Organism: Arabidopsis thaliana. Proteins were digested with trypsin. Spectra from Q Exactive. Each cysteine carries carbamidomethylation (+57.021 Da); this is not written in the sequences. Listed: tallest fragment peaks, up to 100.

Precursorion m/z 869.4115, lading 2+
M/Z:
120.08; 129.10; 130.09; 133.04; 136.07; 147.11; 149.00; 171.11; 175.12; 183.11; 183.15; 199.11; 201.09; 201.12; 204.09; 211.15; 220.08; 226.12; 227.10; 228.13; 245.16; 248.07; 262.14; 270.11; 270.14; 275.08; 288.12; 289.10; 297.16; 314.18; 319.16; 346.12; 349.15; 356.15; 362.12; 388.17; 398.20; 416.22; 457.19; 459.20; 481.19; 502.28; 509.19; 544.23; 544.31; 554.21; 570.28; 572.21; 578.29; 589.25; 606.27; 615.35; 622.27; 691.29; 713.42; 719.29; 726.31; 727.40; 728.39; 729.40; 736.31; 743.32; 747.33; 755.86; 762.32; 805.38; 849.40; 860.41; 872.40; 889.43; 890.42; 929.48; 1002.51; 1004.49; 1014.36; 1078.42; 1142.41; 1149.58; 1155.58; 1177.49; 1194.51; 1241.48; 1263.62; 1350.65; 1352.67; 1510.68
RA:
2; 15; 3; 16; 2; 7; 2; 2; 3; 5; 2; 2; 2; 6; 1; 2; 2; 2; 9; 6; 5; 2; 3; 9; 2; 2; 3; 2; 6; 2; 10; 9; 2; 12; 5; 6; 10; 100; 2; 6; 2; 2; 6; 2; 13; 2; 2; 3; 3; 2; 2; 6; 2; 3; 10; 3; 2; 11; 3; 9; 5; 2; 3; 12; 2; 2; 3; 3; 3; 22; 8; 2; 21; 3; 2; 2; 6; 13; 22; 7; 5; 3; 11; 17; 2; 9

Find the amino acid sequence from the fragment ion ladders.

The neutral mass is 1736.808 Da for the 2+ precursor at m/z 869.4115.

Take water plus a proton (19.018) as the start and read the y series from the C-terminus:
y1 147.11: +128.09 = K
y2 262.14: +115.03 = D
y3 319.16: +57.02 = G
y4 416.22: +97.06 = P
y5 544.31: +128.09 = K
y6 615.35: +71.04 = A
y7 729.40: +114.05 = N
y8 889.43: +160.03 = C(+57.02)
y9 1002.51: +113.08 = L/I
y10 1149.58: +147.07 = F
y11 1263.62: +114.04 = N
y12 1350.65: +87.03 = S
y13 1510.68: +160.03 = C(+57.02)
MH+ exceeds the last y ion by 227.14, corresponding to a gap that may be A + R, or L/I + N, or Q + V (this step gives no order)

The b ladder begins at 1.007 (a proton) and is read from the N-terminus:
b 228.13: +227.12 = a gap that may be A + R, or L/I + N, or Q + V (this step gives no order)
b 388.17: +160.04 = C(+57.02)
b 589.25: +201.08 = a gap that may be N + S (this step gives no order)
b 736.31: +147.06 = F
b 849.40: +113.09 = L/I
b 1194.51: +345.11 = an unread stretch

Result: <gap 227.12>CSNFLCNAKPGDK, incomplete where a mass is shown. Mass does not tell L from I, so L stands for either.

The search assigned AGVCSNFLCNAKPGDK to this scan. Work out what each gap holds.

227.12 = AGV (calculated 227.127)
The whole peptide comes to 1736.797 Da, against 1736.808 measured.

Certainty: very high, 99%
Ions assigned:
| m/z | ion |
|---|---|
| 120.08 | imm(F) |
| 129.10 | y(1)-H2O |
| 130.09 | y(1)-NH3 |
| 133.04 | imm(C(cam)) |
| 147.11 | y(1) |
| 220.08 | int CS-CO |
| 228.13 | b(3) |
| 248.07 | int CS |
| 262.14 | y(2) |
| 270.11 | int PGD |
| 275.08 | int CN |
| 319.16 | y(3) |
| 346.12 | int CNA |
| 349.15 | int SNF |
| 362.12 | int CSN |
| 388.17 | b(4) |
| 398.20 | y(4)-H2O |
| 416.22 | y(4) |
| 457.19 | b(5)-H2O |
| 459.20 | int LCNA |
| 509.19 | int CSNF |
| 544.31 | y(5) |
| 572.21 | b(6)-NH3 |
| 589.25 | b(6) |
| 615.35 | y(6) |
| 719.29 | b(7)-NH3 |
| 729.40 | y(7) |
| 736.31 | b(7) |
| 747.33 | y(13)-NH3^2 |
| 755.86 | y(13)^2 |
| 805.38 | y(14)^2 |
| 849.40 | b(8) |
| 860.41 | precursor-H2O^2 |
| 872.40 | y(8)-NH3 |
| 889.43 | y(8) |
| 1002.51 | y(9) |
| 1149.58 | y(10) |
| 1177.49 | b(11)-NH3 |
| 1194.51 | b(11) |
| 1263.62 | y(11) |
| 1350.65 | y(12) |
| 1510.68 | y(13) |